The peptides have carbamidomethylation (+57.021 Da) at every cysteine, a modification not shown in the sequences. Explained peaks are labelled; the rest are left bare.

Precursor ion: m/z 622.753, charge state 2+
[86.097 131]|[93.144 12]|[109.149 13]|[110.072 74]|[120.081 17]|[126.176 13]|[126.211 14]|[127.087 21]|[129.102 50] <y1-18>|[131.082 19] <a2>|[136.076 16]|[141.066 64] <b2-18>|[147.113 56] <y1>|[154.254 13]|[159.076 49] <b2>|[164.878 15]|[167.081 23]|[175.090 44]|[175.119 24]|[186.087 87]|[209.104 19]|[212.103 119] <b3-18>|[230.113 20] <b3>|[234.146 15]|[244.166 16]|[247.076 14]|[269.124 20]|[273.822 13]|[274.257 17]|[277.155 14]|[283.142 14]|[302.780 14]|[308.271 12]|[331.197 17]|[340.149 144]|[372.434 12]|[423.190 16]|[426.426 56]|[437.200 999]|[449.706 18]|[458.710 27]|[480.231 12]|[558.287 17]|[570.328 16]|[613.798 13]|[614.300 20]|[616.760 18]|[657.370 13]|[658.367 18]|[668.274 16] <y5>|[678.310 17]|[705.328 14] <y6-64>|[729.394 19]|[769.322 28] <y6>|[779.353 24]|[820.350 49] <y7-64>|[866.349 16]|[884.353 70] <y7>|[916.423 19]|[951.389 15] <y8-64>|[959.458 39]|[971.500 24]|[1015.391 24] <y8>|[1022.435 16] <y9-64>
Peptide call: GTAMDTNM[+15.9949]MEK
Posterior probability: 65%
Competing matches: GTAMDTNMM[+15.9949]EK, 35%
These differ only in where the modification sits.
From protein: Eukaryotic translation initiation factor 3 subunit G-1 (eIF3g1, Q9W4X7)
Residues: 138-148
Organism: Drosophila melanogaster
Measured neutral mass: 1243.491 Da

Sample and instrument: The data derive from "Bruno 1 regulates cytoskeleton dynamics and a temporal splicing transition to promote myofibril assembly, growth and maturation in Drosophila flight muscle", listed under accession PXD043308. Species sampled: Drosophila melanogaster. Experimental condition: material: flight muscle. Digestion: trypsin. For these measurements the instrument was Q Exactive HF and fragmentation was done by HCD.